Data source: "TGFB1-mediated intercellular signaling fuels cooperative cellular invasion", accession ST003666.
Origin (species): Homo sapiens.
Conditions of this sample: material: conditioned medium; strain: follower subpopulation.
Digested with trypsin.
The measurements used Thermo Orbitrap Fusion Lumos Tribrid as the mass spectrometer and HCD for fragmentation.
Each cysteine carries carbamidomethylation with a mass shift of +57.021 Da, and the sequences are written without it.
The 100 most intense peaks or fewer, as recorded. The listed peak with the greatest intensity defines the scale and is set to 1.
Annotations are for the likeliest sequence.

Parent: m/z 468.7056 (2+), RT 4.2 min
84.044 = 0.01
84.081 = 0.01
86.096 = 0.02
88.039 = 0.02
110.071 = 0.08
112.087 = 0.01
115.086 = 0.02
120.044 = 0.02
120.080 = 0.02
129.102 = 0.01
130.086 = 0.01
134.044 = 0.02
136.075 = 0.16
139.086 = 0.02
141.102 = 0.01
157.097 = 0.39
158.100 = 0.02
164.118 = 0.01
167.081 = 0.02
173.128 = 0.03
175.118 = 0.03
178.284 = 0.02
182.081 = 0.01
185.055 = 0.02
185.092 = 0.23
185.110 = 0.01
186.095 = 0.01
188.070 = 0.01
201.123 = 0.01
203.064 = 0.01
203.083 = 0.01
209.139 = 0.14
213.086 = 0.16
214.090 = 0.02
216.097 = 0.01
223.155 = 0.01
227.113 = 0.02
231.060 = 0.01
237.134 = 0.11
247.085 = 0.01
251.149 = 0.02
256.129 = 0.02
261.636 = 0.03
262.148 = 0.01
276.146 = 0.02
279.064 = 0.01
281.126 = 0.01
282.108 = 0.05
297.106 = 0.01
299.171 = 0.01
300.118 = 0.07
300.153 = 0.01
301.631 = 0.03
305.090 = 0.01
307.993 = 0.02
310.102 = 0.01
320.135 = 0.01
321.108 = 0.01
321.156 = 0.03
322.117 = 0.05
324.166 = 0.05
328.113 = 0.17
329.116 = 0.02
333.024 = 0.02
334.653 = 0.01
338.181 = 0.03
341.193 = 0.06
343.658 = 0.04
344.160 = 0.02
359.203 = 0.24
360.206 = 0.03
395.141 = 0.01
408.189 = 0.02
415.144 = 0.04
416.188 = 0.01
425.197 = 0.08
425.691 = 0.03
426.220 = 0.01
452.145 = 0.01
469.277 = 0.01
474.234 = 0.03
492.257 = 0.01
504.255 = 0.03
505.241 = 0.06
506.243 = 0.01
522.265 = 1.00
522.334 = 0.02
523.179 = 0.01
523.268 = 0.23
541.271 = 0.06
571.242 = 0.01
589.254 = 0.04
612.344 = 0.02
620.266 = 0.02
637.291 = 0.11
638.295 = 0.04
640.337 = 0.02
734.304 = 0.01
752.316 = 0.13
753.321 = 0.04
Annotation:
* 88.039 = Imm-D
* 112.087 = Imm-R-17
* 136.075 = Imm-Y
* 157.097 = a2
* 158.100 = a2 M+1
* 167.081 = b2-18
* 182.081 = y1
* 185.092 = b2
* 186.095 = b2 M+1
* 203.064 = int(DD-28)
* 213.086 = int(PD)
* 214.090 = int(PD) M+1
* 231.060 = int(DD)
* 261.636 = y4^2
* 282.108 = b3-18
* 300.118 = b3
* 321.156 = y2-17
* 328.113 = int(PDD)
* 329.116 = int(PDD) M+1
* 338.181 = y2
* 341.193 = int(PSR)
* 408.189 = y3-17
* 415.144 = b4
* 416.188 = y7-18^2
* 504.255 = y4-18
* 505.241 = y4-17
* 506.243 = y4-17 M+1
* 522.265 = y4
* 523.268 = y4 M+1
* 620.266 = y5-17
* 637.291 = y5
* 638.295 = y5 M+1
* 734.304 = y6-18
* 752.316 = y6
* 753.321 = y6 M+1
Interpretation: SPDDPSRY, high, 99%
Mods: none
Chemical formula: C39H57N11O16
Monoisotopic mass: 935.3985 Da
Explained intensity: 65%
Bond coverage: 5 of 7
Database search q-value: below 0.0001
Source protein: Alpha-enolase (ENO1, P06733)
Precursor neutral mass: 935.397 Da
Cleavage: one end was not made by the enzyme